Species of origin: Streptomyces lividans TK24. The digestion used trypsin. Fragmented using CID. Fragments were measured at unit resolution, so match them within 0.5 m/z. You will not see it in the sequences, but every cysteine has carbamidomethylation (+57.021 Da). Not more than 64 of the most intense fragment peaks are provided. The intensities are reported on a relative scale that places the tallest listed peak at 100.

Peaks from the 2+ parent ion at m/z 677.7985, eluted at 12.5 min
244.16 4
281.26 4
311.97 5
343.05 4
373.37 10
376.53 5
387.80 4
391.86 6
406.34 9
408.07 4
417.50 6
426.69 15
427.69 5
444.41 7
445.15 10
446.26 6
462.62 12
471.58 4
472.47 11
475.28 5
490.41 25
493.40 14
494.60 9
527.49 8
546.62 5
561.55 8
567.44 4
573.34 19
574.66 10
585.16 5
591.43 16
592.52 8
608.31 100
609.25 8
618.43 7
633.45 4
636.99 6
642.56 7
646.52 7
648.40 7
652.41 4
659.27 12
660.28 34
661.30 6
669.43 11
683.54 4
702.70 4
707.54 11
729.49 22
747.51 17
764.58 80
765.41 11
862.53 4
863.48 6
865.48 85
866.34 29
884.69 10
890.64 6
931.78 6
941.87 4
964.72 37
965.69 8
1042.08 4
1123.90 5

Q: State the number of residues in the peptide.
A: 14 residues long.

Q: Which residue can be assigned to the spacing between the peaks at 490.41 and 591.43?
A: Difference 101.02, in line with threonine (T) (residue mass 101.05).

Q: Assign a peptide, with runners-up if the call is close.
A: ADGM(+15.99)VTGVDSSSGR, 0.99

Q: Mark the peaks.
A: 244.16 [b3], 373.37 [b4-H2O], 406.34 [y4], 472.47 [b5-H2O], 490.41 [b5], 493.40 [y5], 573.34 [b6-H2O], 591.43 [b6], 608.31 [y6], 609.25 [y6 isotope], 642.56 [y13++], 648.40 [b7], 707.54 [y7], 729.49 [b8-H2O], 747.51 [b8], 764.58 [y8], 765.41 [y8 isotope], 862.53 [b9], 865.48 [y9], 866.34 [y9 isotope], 964.72 [y10], 965.69 [y10 isotope]

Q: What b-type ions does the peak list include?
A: b3, b5, b6, b7, b8 and b9.

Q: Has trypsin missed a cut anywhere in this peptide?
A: None.